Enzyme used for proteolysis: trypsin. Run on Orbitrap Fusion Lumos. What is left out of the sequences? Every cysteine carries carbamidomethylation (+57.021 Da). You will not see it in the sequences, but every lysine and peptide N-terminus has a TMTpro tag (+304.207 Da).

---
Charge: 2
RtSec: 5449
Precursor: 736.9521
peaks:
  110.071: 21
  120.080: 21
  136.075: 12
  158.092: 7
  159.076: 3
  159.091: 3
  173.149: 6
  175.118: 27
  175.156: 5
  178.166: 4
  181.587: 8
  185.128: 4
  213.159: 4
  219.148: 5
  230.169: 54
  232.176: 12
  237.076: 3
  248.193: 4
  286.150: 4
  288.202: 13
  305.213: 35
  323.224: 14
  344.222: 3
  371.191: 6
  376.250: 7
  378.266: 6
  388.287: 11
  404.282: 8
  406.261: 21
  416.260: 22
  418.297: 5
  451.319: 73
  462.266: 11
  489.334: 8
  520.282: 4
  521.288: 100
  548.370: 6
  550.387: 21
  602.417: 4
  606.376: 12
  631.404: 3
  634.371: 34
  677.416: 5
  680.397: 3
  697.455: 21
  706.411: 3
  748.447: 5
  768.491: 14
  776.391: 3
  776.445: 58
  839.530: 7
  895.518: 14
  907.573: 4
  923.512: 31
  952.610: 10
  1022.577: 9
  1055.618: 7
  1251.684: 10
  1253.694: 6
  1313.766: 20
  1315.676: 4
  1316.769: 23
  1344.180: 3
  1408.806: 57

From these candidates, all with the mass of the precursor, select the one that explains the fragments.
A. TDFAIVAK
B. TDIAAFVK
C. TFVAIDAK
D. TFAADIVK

B.

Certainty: secure, 99%
Fragment annotation: y1 +K at 451.32, y2 +V at 550.39, y3 +F at 697.46, y4 +A at 768.49, y5 +A at 839.53, y6 +I at 952.61, b1 +T at 406.26, b2 +D at 521.29, b3 +I at 634.37, b5 +AA at 776.45, b6 +F at 923.51, b7 +V at 1022.58, a1 at 378.27, a3 at 606.38, a5 at 748.45, a6 at 895.52, internal IA at 185.13, internal DIAA at 371.19, imm F at 120.08, cleaved tag at 305.21